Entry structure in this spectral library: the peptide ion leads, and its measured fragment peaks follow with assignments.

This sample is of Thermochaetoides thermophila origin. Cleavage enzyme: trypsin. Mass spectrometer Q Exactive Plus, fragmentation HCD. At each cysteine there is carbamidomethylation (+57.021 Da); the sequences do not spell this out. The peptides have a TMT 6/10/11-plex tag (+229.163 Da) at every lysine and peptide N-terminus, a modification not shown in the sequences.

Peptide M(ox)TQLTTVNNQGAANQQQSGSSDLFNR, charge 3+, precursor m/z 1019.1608
113.35: 18.1;
173.47: 93.5;
175.12: 32.9 <y1>;
186.09: 17.0 <internal QG>;
226.08: 15.6;
230.17: 57.4 <whole tag>;
243.11: 21.0 <internal NQ>;
248.18: 53.0;
257.12: 20.9 <internal QQ>;
272.13: 17.4 <y2-NH3>;
289.16: 52.1 <y2>;
376.27: 33.3;
436.23: 67.1 <y3>;
443.24: 32.9;
452.24: 36.0;
549.31: 70.3 <y4>;
606.31: 67.7 <b3>;
655.40: 19.7 <b4-CH4SO>;
686.93: 17.4;
699.40: 44.9;
699.90: 67.2;
708.86: 27.8;
709.35: 30.7;
717.37: 21.9;
717.87: 25.1;
719.40: 70.2 <b4>;
751.37: 33.0 <y6>;
756.44: 28.1 <b5-CH4SO>;
802.43: 15.9 <b5-H2O>;
820.44: 69.3 <b5>;
831.53: 34.1;
838.41: 22.6 <y7>;
839.48: 15.3;
857.49: 39.3 <b6-CH4SO>;
895.43: 85.8 <y8>;
896.54: 42.1;
903.48: 54.8 <b6-H2O>;
921.49: 67.6 <b6>;
938.55: 17.6;
956.56: 22.1 <b7-CH4SO>;
974.60: 21.0;
982.45: 100.0 <y9>;
998.11: 22.0;
1002.55: 34.4 <b7-H2O>;
1011.12: 31.1;
1070.60: 24.6 <b8-CH4SO>;
1092.50: 17.4 <y10-H2O>;
1093.50: 18.9 <y10-NH3>;
1094.50: 19.3 <y10-NH3 isotope>;
1110.51: 88.0 <y10>;
1134.60: 41.3 <b8>;
1208.72: 57.4;
1221.55: 30.4 <y11-NH3>;
1238.58: 50.0 <y11>;
1339.19: 15.6;
1339.67: 20.2;
1349.62: 17.9 <y12-NH3>;
1366.63: 19.7 <y12>;
1480.67: 27.6 <y13>;
1481.68: 30.0 <y13 isotope>;
1551.71: 19.1 <y14>;
1679.78: 18.0 <y16>;
1792.06: 18.7;
1931.63: 28.8
Certainty: 0.99

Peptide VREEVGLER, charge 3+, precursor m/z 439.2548
102.05: 11.9 <immonium E>;
110.07: 17.2;
112.09: 14.4 <immonium R-NH3>;
115.09: 8.0;
116.07: 11.1;
143.12: 6.9;
158.09: 15.9 <y1-NH3>;
173.47: 14.5;
175.12: 79.7 <y1>;
230.17: 45.0 <whole tag>;
243.17: 14.4 <b2 2+>;
248.18: 48.5;
269.12: 11.2;
287.13: 8.2 <y2-NH3>;
288.20: 10.5;
293.70: 15.4;
301.24: 6.6 <a1>;
304.16: 12.2 <y2>;
307.69: 9.2 <b3 2+>;
329.24: 14.6 <b1>;
343.25: 7.7;
358.22: 22.7;
365.24: 12.9;
372.21: 30.8 <b4 2+>;
376.27: 24.2;
384.75: 6.8;
407.75: 10.5;
414.29: 7.9;
416.23: 7.0;
417.24: 10.5 <y3>;
434.29: 8.8;
450.26: 46.0 <b6 2+>;
468.31: 22.6 <b2-NH3>;
469.81: 11.2;
473.29: 8.2;
474.27: 100.0 <y4>;
492.25: 9.9;
492.80: 45.3;
506.80: 35.2 <b7 2+>;
512.78: 7.2;
542.77: 7.7;
556.77: 9.5;
557.33: 22.8;
569.36: 8.4;
571.32: 39.5 <b8 2+>;
572.32: 7.5;
572.81: 6.8;
573.33: 45.3 <y5>;
578.31: 16.5;
578.79: 12.7;
579.32: 20.5;
579.82: 67.1;
591.26: 6.7;
597.35: 40.3 <b3-NH3>;
684.36: 6.5 <y6-H2O>;
698.40: 10.4;
702.38: 16.6 <y6>;
710.42: 7.8;
726.40: 50.6 <b4-NH3>;
782.41: 8.7;
831.42: 15.0 <y7>;
882.48: 8.1 <b6-NH3>;
899.51: 19.1 <b6>;
970.49: 8.0 <y8-NH3>
Certainty: 0.99

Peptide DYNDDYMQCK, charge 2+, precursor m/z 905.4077
100.60: 8.1;
100.66: 6.8;
100.66: 7.6;
136.07: 6.0 <immonium Y>;
141.10: 9.2;
169.10: 12.7;
173.47: 52.2;
175.12: 10.2;
226.12: 6.9;
230.17: 100.0 <whole tag>;
248.18: 19.8;
273.21: 13.6;
301.21: 12.5;
345.20: 35.3 <b1>;
355.16: 6.7;
358.20: 6.1;
376.27: 25.3 <y1>;
397.68: 6.5;
473.32: 6.0;
480.26: 9.3 <a2>;
488.28: 10.6;
508.26: 9.0 <b2>;
536.31: 23.4 <y2>;
594.30: 6.9 <a3>;
622.30: 13.0 <b3>;
664.36: 24.6 <y3>;
710.40: 12.0;
737.33: 44.2 <b4>;
746.39: 7.0;
758.42: 8.3;
795.41: 22.3 <y4>;
796.40: 10.2;
835.33: 6.7 <b5-NH3>;
845.45: 6.2;
852.35: 69.7 <b5>;
896.41: 26.6 <prec-H2O 2+>;
896.90: 37.6 <prec-NH3 2+>;
943.28: 6.7;
958.47: 41.4 <y5>;
959.46: 14.6;
1015.42: 30.7 <b6>;
1073.49: 31.2 <y6>;
1098.37: 6.2;
1146.45: 24.9 <b7>;
1148.49: 6.9;
1188.51: 10.3 <y7>;
1274.51: 19.3 <b8>;
1296.74: 8.3;
1302.56: 8.9 <y8>;
1321.60: 6.6;
1392.66: 6.2;
1395.59: 9.2;
1406.54: 6.8;
1419.81: 9.5;
1453.55: 6.5;
1465.62: 11.3 <y9>;
1580.65: 11.4;
1637.65: 8.5;
1638.67: 9.6;
1651.69: 10.9;
1652.69: 31.4;
1653.69: 35.9;
1655.70: 36.0;
1656.68: 12.5
Certainty: 0.99

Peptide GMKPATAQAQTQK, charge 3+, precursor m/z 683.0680
173.15: 3.5;
173.47: 34.9;
173.48: 3.7;
200.10: 4.0 <internal AQ>;
230.17: 33.2 <whole tag>;
248.18: 10.6;
374.25: 3.4;
376.27: 20.1 <y1>;
388.25: 12.3 <b3 2+>;
418.23: 3.5 <b2>;
472.29: 14.2 <b5 2+>;
487.31: 4.6 <y2-NH3>;
502.28: 3.8 <y7 2+>;
504.33: 18.4 <y2>;
508.82: 5.0;
522.82: 15.2 <b6 2+>;
544.34: 8.0;
558.33: 20.6 <b7 2+>;
605.38: 31.0 <y3>;
608.37: 15.9;
621.37: 7.3;
622.36: 43.7 <b8 2+>;
643.88: 4.6;
657.88: 29.6 <b9 2+>;
660.90: 54.4;
666.40: 3.6;
668.40: 16.6;
672.05: 3.4;
673.89: 22.7;
677.07: 18.7 <prec-H2O 3+>;
677.39: 57.8 <prec-NH3 3+>;
707.92: 7.2;
716.41: 7.3 <y4-NH3>;
721.42: 3.8;
721.91: 27.2 <b10 2+>;
733.44: 22.2 <y4>;
772.44: 7.2 <b11 2+>;
772.94: 9.6 <b11 2+ isotope>;
775.49: 8.6 <b3>;
804.48: 29.6 <y5>;
815.48: 5.8 <y11 2+>;
836.46: 4.0 <b12 2+>;
836.97: 5.6 <b12 2+ isotope>;
909.52: 13.9;
915.51: 4.3 <y6-NH3>;
925.03: 4.1;
932.53: 14.5 <y6>;
936.52: 3.8;
937.03: 5.3;
938.03: 13.9;
945.04: 12.1;
945.54: 28.2;
946.54: 58.1;
947.04: 100.0;
961.54: 3.4;
1003.57: 12.2 <y7>;
1104.61: 5.3 <y8>;
1115.66: 6.2 <b7>;
1166.67: 4.8;
1211.63: 3.6;
1243.72: 5.5 <b8>;
1272.71: 15.0 <y10>;
1739.96: 3.4;
1929.95: 5.3
Certainty: 0.99

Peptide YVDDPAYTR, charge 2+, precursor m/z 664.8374
136.08: 4.3 <immonium Y>;
158.09: 1.3 <y1-NH3>;
169.10: 1.2 <internal PA>;
173.47: 1.0;
175.12: 6.9 <y1>;
230.17: 8.5 <whole tag>;
259.14: 2.9 <y2-NH3>;
332.16: 1.5 <internal PAY>;
365.24: 3.2 <a1>;
393.23: 6.5 <b1>;
422.20: 2.4 <y3-NH3>;
464.31: 1.1 <a2>;
492.30: 3.1 <b2>;
563.29: 1.4;
589.31: 1.5;
590.29: 3.4 <y5-NH3>;
607.32: 100.0;
650.37: 3.9;
655.83: 1.3 <prec-H2O 2+>;
721.35: 3.0;
722.35: 69.8 <b4>;
837.37: 1.5 <y7>;
862.45: 1.6 <a6>;
890.44: 7.7 <b6>;
936.44: 2.8 <y8>;
1025.51: 1.3 <a7>;
1053.51: 2.3 <b7>;
1099.50: 2.1;
1154.53: 1.1;
1170.54: 1.2;
1171.54: 6.3;
1172.54: 6.4;
1173.55: 6.5
Certainty: 0.99